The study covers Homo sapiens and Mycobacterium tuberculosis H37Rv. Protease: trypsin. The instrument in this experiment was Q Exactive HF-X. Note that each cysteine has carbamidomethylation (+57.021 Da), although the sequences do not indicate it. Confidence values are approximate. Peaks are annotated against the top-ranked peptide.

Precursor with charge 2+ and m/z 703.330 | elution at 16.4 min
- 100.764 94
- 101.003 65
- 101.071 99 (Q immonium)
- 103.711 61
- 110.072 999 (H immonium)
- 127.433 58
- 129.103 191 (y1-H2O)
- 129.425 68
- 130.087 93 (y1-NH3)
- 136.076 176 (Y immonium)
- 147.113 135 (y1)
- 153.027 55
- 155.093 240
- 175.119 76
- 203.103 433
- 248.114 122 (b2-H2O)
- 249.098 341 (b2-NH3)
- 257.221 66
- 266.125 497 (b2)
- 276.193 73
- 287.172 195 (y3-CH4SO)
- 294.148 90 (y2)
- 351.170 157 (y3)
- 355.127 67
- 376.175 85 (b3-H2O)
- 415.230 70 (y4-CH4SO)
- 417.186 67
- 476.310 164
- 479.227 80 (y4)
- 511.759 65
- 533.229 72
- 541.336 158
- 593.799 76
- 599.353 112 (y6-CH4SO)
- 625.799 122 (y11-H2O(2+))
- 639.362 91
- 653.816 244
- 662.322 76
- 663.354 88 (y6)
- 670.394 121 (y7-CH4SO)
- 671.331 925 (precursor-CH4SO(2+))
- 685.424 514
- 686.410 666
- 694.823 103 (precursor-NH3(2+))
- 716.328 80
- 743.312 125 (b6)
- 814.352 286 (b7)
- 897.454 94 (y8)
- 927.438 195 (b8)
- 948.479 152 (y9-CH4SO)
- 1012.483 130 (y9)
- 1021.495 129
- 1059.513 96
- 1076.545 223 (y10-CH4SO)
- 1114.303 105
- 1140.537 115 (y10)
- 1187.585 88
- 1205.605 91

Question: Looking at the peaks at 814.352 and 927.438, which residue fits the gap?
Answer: Gap: 113.086 | Match: leucine or isoleucine (L/I) | Residue mass: 113.084

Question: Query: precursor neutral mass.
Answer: (m/z − 1.00728) × 2 = 1404.645 Da.

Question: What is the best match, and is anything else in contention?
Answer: HQQDYAALQGM[+15.9949]K [very high]

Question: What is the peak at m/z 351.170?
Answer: m/z 351.170 is y3: the last 3 residues (GMK), charge 1+.